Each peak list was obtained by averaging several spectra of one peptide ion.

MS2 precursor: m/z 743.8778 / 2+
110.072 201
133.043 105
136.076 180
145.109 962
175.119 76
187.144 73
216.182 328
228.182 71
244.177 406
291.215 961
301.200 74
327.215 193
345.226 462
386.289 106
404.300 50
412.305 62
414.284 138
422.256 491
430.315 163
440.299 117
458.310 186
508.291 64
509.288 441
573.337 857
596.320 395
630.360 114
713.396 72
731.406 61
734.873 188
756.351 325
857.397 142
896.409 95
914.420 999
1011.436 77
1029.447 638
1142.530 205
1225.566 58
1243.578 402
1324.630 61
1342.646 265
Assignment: (+144.10)-VTIDGTC(+57.02)SSMK(+144.10)
Confidence in the match: secure, 99%
Formula: C55[13C]6H107N15[15N]2O21S2; Calculated monoisotopic mass: 1485.7411 Da; Matched intensity: 87%
Fragment ions: 914.420 y7, 145.109 cleaved tag, 291.215 y1, 573.337 b4, 1029.447 y8, 422.256 y2, 345.226 b2, 509.288 y3, 244.177 b1, 1243.578 y10, 596.320 y4, 216.182 a1, 756.351 y5, 1142.530 y9, 327.215 b2-H2O, 734.873 parent-H2O^2+, 458.310 b3, 430.315 a3, 857.397 y6, 440.299 b3-H2O, 630.360 b5, 133.043 imm(C(cam)), 896.409 y7-H2O, 1011.436 y8-H2O, 713.396 b6-H2O, 731.406 b6, 1225.566 y10-H2O

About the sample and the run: Species of origin: Plasmodium falciparum. Fragmentation used: HCD.